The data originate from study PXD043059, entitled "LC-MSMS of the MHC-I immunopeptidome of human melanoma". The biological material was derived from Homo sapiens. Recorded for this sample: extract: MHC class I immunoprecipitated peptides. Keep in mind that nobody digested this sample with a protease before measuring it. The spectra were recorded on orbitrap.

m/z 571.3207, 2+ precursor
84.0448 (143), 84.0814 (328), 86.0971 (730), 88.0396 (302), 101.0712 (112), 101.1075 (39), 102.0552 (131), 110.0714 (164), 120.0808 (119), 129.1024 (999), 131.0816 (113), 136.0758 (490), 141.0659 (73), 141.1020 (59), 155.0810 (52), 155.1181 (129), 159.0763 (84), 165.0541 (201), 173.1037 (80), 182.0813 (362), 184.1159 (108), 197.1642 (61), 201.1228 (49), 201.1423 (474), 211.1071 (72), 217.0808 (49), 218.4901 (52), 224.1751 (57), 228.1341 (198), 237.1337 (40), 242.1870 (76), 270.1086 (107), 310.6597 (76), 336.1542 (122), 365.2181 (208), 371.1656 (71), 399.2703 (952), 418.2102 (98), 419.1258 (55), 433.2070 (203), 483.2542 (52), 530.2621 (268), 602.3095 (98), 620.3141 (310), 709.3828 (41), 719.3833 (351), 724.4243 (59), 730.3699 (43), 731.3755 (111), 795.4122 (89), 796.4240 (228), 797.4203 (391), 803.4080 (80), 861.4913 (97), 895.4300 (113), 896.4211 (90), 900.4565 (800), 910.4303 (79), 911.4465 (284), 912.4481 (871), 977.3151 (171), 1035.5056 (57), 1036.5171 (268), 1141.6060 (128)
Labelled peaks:
84.0448 immonium Q-NH3
84.0814 immonium K-NH3
86.0971 immonium L/I
101.0712 immonium Q
101.1075 a1
110.0714 immonium H
136.0758 immonium Y
182.0813 y1
224.1751 b2-H2O
242.1870 b2
418.2102 y3
483.2542 int(PGSIQ)
620.3141 int(PGSIQH)
724.4243 b7
803.4080 y7
861.4913 b8
900.4565 y8
Peptide candidates:
- KLPGSIQHVY, probability 0.99
Mods: none | Chemical formula: C53H84N14O14 | Precursor mass error: -2.0 ppm | Backbone bonds with an ion: 5 of 9 | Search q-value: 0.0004 | Protein match: TBC1 domain family member 22A (TBC1D22A, Q8WUA7) | Neutral mass: 1140.627 Da | Order not shown by the fragments: K1-L2, G4-Q7